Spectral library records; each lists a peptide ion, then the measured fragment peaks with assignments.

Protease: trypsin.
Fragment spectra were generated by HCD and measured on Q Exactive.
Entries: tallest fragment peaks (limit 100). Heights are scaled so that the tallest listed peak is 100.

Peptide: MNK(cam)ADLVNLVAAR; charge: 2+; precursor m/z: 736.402
102.055 <13> | 104.053 <17> <Imm-M> | 110.071 <9> | 120.081 <32> | 129.066 <11> | 129.102 <27> | 130.086 <10> | 136.075 <53> | 141.102 <19> | 143.117 <14> |
147.112 <16> | 157.133 <11> | 158.092 <9> <y1-17> | 169.096 <29> | 171.112 <12> | 173.091 <10> | 173.128 <15> | 175.118 <61> <y1> | 181.096 <20> | 185.091 <11> |
185.128 <9> | 186.087 <10> | 186.123 <55> | 187.142 <9> | 197.127 <13> | 199.180 <10> | 201.086 <42> | 201.123 <29> | 204.134 <11> | 210.024 <10> |
215.138 <22> | 238.118 <11> | 244.164 <50> | 245.126 <10> | 246.090 <12> <b2> | 246.155 <14> <y2> | 256.128 <10> | 258.108 <13> | 268.164 <10> | 283.139 <16> |
292.128 <24> | 296.159 <13> | 311.134 <13> | 314.170 <47> | 317.192 <33> <y3> | 325.150 <15> | 328.150 <24> | 343.161 <15> | 343.230 <10> | 392.189 <9> |
397.151 <13> | 399.196 <12> | 414.177 <15> <b3-17> | 416.259 <21> <y4> | 431.204 <12> <b3> | 458.179 <19> | 480.255 <75> | 485.209 <12> | 502.242 <24> <b4> | 529.341 <11> <y5> |
577.339 <14> | 589.226 <11> | 605.251 <17> | 613.862 <81> <y11^2+> | 617.268 <22> <b5> | 643.387 <46> <y6> | 659.347 <19> | 660.289 <18> | 670.884 <35> <y12^2+> | 673.342 <12> |
674.309 <10> | 676.382 <17> | 687.332 <10> | 708.297 <12> | 713.906 <10> | 718.345 <14> | 718.884 <10> | 719.298 <11> | 727.359 <16> | 727.892 <46> <p-17^2+> |
730.353 <18> <b6> | 742.454 <43> <y7> | 747.438 <11> | 786.405 <19> | 802.421 <30> | 808.376 <9> | 830.436 <9> | 855.539 <34> <y8> | 859.444 <58> | 909.465 <9> |
966.482 <31> | 970.566 <80> <y9> | 987.503 <23> | 1027.489 <11> | 1041.601 <100> <y10> | 1044.520 <70> | 1079.573 <9> | 1157.603 <16> | 1180.612 <29> | 1226.715 <13> <y11>
Confidence: 0.90

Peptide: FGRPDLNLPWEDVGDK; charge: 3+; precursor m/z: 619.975
129.102 <17> <y1-18> | 136.075 <27> | 143.117 <15> | 147.112 <12> <y1> | 157.133 <12> | 159.076 <5> | 169.133 <6> | 171.112 <8> | 173.091 <6> | 173.128 <16> |
175.118 <22> | 183.112 <6> | 185.128 <9> | 185.164 <6> | 187.143 <6> | 195.112 <6> | 197.128 <8> | 199.180 <12> | 201.123 <22> | 207.113 <15> |
212.137 <7> | 213.086 <5> | 215.138 <7> | 217.097 <5> | 227.175 <6> | 228.134 <6> | 229.117 <7> | 229.153 <12> | 232.140 <7> | 235.107 <15> |
242.149 <6> | 256.144 <9> | 284.138 <7> | 288.202 <12> | 303.175 <5> | 319.159 <7> <y3> | 322.140 <5> | 330.180 <10> | 345.144 <6> | 361.197 <5> <b3> |
377.116 <6> | 392.190 <6> <b7-17^2+> | 400.704 <19> <b7^2+> | 418.228 <18> <y4> | 420.217 <7> | 434.736 <18> | 437.212 <7> | 443.249 <13> | 445.727 <7> | 449.233 <6> |
457.247 <13> <b8^2+> | 473.217 <72> <y8^2+> | 474.214 <10> | 490.265 <6> | 504.262 <6> | 522.314 <11> | 528.203 <11> <int PWED> | 531.285 <7> | 533.254 <11> <y5> | 535.246 <6> |
538.279 <5> | 539.274 <7> | 564.285 <17> | 573.273 <10> <b5> | 599.281 <6> | 600.277 <12> | 606.283 <9> | 653.330 <6> | 662.296 <25> <y6> | 671.316 <6> |
677.380 <14> | 686.361 <15> <b6> | 687.338 <6> | 717.396 <6> | 728.333 <14> | 731.392 <6> | 732.373 <6> | 734.343 <33> | 772.406 <6> <a7> | 792.399 <28> |
799.339 <12> | 800.402 <100> <b7> | 815.807 <9> | 831.465 <7> | 833.411 <13> | 844.906 <13> | 845.393 <9> | 848.375 <36> <y7> | 885.490 <32> <a8> | 893.444 <51> |
896.451 <6> <b8-17> | 908.463 <7> | 913.485 <46> <b8> | 926.465 <8> | 927.433 <7> | 945.425 <100> <y8> | 1006.527 <18> | 1025.528 <6> | 1070.549 <5> | 1093.561 <12>
Confidence: 0.99

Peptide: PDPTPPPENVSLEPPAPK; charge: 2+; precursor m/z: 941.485
136.074 <2> | 147.110 <1> <y1> | 158.090 <2> | 159.631 <2> | 163.531 <2> | 171.112 <4> <int PT-28> | 175.118 <3> | 181.097 <2> <int PT-18> | 185.092 <2> <a2> | 186.085 <2> |
186.122 <2> | 199.107 <7> <int PT> | 212.100 <1> | 213.086 <10> <b2> | 216.096 <2> | 232.139 <3> | 233.164 <5> | 244.165 <9> <y2> | 261.159 <6> | 262.116 <2> |
266.147 <2> <int PPA> | 286.137 <2> | 310.139 <4> <b3> | 314.132 <2> <int DPT> | 319.171 <8> | 331.205 <2> | 333.155 <3> | 357.173 <2> | 361.148 <2> | 366.164 <2> |
367.161 <2> | 375.201 <15> | 393.174 <5> <b4-18> | 411.186 <15> <b4> | 418.241 <6> | 446.239 <7> | 461.250 <2> | 490.227 <2> <b5-18> | 508.239 <3> <b5> | 509.306 <21> <y5> |
512.243 <2> | 581.302 <4> | 638.341 <2> | 639.344 <3> <y12^2+> | 659.337 <2> | 673.327 <4> | 687.864 <11> <y13^2+> | 696.326 <4> | 704.348 <1> | 709.834 <2> |
710.325 <3> | 718.839 <21> | 736.390 <100> <y14^2+> | 754.357 <7> | 772.852 <2> | 780.854 <2> | 781.356 <7> | 786.911 <2> <y15^2+> | 794.388 <2> | 811.378 <1> |
813.930 <1> | 824.388 <3> | 826.432 <2> <y16-18^2+> | 826.938 <2> <y16-18^2+ M+1> | 827.924 <1> | 835.439 <6> <y16^2+> | 836.427 <2> | 838.474 <2> | 866.412 <2> | 877.404 <2> |
880.393 <2> | 888.925 <2> | 890.424 <3> | 919.464 <1> | 923.405 <1> | 924.433 <1> | 925.433 <8> | 932.475 <6> <p-18^2+> | 936.099 <2> | 936.431 <2> |
961.450 <2> | 963.474 <8> | 978.464 <2> | 996.470 <9> | 1072.493 <2> | 1089.512 <2> | 1124.528 <5> | 1187.551 <1> | 1228.627 <2> | 1235.579 <2> |
1252.582 <2> | 1277.663 <6> <y12> | 1339.626 <4> | 1373.653 <3> <b13> | 1374.719 <13> <y13> | 1419.642 <2> | 1436.670 <32> | 1471.774 <27> <y14> | 1507.702 <3> | 1621.777 <2> <b16-17>
Confidence: 0.99